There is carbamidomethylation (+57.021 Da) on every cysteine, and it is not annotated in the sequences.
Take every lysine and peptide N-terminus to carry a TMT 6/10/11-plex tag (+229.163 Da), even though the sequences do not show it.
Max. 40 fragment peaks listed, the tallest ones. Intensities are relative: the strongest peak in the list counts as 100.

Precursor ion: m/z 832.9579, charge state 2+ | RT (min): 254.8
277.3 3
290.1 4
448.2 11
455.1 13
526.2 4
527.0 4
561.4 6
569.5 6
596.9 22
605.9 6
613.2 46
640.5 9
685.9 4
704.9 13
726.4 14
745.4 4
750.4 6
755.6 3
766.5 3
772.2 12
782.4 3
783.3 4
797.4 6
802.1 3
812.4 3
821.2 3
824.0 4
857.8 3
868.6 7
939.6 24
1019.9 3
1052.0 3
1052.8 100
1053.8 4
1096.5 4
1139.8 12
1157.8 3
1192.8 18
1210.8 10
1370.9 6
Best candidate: LLIADLAISACEF
ID confidence: 0.99
Molecular formula: C73[13C]4H126N15[15N]O22S | Calculated mass: 1663.9058 Da | Precursor error: -2.7 ppm | Intensity explained: 70% | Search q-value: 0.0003 | Taxon: Rattus norvegicus | Measured neutral mass: 1663.901 Da | Specificity: one end was not made by the enzyme
Assigned peaks:
277.3  y2-H2O+
455.1  y3+
526.2  y4+
569.5  b3+
613.2  y5+
640.5  b4+
726.4  y6+
755.6  b5+
797.4  y7+
824.0  precursor-H2O++
868.6  b6+
939.6  b7+
1052.8  b8+
1053.8  b8+ iso1
1096.5  y10+
1139.8  b9+
1192.8  b10-H2O+
1210.8  b10+
1370.9  b11+

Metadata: The analysed material came from Rattus norvegicus. Recorded for this sample: strain: Han Wistar (RjHan:WI); time: 12 weeks on diet; diet: CDAA and CSAA animals mixed in one TMT plex. Protein cleavage by trypsin. These are CID spectra acquired on Orbitrap Fusion Lumos. Expect fragment mass errors of up to 0.5 m/z.